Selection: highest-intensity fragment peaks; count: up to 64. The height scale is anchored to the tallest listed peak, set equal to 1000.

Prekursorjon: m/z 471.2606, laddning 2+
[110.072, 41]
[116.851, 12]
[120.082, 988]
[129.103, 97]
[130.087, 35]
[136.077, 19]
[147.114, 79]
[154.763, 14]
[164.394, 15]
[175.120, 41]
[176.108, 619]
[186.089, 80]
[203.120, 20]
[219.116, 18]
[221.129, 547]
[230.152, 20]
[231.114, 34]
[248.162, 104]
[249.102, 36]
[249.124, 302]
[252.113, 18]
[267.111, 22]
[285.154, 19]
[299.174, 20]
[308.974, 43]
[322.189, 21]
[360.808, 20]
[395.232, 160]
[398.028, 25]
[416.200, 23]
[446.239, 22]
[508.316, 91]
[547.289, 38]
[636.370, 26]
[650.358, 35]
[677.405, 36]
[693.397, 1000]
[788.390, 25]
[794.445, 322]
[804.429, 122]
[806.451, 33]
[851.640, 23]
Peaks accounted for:
ion	m/z
y6	693.397
immonium F	120.082
a2	221.129
y7	794.445
b2	249.124
y3	395.232
y2	248.162
y1-18	129.103
y4	508.316
int. GQ	186.089
y1	147.114
b5	547.289
y1-17	130.087
b2-18	231.114
y5	636.370
b4-18	416.200
int. GQIF	446.239
int. GQI	299.174
y2-18	230.152
Top hit: FTGQIFTK (very strong, 99%)
Formula: C45H68N10O12
Bond coverage: 7 of 7
Source protein: Krev interaction trapped protein 1 (KRIT1, O00522)
Location: 640-647
Species: Homo sapiens
Neutral mass: 940.507 Da

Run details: The material is from Homo sapiens. The fragmentation method was HCD.